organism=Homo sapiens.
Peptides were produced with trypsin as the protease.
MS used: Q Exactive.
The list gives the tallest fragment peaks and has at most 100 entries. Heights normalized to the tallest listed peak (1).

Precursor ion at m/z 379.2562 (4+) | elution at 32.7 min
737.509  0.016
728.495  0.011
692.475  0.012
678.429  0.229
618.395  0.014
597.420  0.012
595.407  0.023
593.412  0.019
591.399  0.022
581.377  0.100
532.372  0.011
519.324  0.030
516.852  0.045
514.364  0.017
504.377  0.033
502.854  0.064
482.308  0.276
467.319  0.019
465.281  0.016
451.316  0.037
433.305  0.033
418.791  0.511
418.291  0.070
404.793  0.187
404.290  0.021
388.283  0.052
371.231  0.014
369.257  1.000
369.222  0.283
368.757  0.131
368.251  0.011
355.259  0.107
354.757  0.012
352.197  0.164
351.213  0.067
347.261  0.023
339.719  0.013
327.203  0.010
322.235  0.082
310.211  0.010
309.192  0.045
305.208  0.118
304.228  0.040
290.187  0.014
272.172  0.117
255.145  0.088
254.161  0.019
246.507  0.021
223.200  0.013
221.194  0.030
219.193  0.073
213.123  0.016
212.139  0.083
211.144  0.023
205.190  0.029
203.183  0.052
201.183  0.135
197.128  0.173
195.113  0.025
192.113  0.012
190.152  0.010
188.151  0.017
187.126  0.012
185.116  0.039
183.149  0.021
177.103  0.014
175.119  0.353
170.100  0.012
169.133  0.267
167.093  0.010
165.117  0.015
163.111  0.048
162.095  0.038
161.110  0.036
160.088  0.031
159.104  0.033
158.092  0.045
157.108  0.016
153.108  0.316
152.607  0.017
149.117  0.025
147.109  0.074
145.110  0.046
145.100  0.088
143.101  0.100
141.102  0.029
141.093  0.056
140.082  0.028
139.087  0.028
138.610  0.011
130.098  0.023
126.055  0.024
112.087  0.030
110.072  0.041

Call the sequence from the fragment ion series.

Taking the precursor at m/z 379.2562 with its charge of 4+, we get a neutral mass of 1512.996 Da.

y ladder from the C-terminus, baseline water + proton = 19.018:
y1 175.119: +156.101 = R
y2 272.172: +97.053 = P
y3 369.222: +97.050 = P
y4 482.308: +113.086 = L/I
y5 581.377: +99.069 = V
y6 678.429: +97.052 = P
Gap between the last y ion and the whole peptide (MH+): 835.57 = possibly K(+304.21) + V, after taking off the terminal +304.21

The steps fix <gap 835.57>PVLPPR, where a mass stands for residues that they leave open. Leu and Ile weigh the same, so both are written L.

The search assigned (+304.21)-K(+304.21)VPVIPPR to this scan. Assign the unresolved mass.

Gap 835.57 -> (+304.21)-K(+304.21)V (835.574)
Peptide mass: 1512.997 Da (calculated).

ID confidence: 0.99
Fragment annotation: 369.257 [b1(2+)], 418.791 [b2(2+)], 175.119 [y1], 369.222 [y3], 482.308 [y4], 169.133 [internal VP-CO], 678.429 [y6], 197.128 [internal VP], 352.197 [y3-NH3], 272.172 [y2], 581.377 [y5], 255.145 [y2-NH3], 351.213 [y3-H2O], 516.852 [b4(2+)], 158.092 [y1-NH3], 185.116 [y3(2+)], 112.087 [imm. R-NH3], 195.113 [internal PP], 211.144 [internal IP], 183.149 [internal IP-CO], 467.319 [b3(2+)], 254.161 [y2-H2O], 157.108 [y1-H2O], 465.281 [y4-NH3], 737.509 [b1], 339.719 [y6(2+)], 310.211 [internal PVI]